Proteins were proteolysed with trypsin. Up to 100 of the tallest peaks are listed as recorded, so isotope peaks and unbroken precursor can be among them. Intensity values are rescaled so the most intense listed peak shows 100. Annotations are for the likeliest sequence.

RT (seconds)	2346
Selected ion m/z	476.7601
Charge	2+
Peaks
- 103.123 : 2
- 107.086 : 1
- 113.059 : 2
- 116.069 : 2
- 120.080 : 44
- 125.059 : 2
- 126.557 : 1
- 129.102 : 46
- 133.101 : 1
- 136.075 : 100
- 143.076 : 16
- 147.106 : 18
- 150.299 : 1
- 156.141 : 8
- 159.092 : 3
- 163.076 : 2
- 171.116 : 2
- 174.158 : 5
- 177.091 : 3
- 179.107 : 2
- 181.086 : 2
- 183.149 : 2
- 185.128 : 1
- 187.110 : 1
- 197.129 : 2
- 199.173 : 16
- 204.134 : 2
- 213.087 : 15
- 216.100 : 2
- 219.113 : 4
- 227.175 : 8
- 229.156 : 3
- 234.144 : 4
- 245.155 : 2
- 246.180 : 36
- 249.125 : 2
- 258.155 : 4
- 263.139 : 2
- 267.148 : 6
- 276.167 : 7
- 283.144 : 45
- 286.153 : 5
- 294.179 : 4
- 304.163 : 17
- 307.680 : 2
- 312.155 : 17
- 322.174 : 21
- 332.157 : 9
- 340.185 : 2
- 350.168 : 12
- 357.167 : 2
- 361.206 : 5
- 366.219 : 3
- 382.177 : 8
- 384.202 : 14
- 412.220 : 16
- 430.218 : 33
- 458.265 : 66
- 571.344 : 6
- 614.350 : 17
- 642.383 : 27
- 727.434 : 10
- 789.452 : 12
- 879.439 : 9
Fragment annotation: 246.180 (y2 +VK) | 361.206 (y3 +D) | 458.265 (y4 +P) | 571.344 (y5 +I) | 642.383 (y6 +A) | 789.452 (y7 +F) | 382.177 (b3 +YFA) | 129.102 (y1-H2O) | 229.156 (y2-NH3) | 283.144 (a2) | 185.128 (internal AI) | 213.087 (internal PD) | 219.113 (internal FA) | 312.155 (internal PDV) | 120.080 (immonium F) | 136.075 (immonium Y)
Ranked matches:
1. YFAIPDVK, probability 99%
Mods: none
Share of listed intensity explained: 58%
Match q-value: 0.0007
Neutral mass: 951.506 Da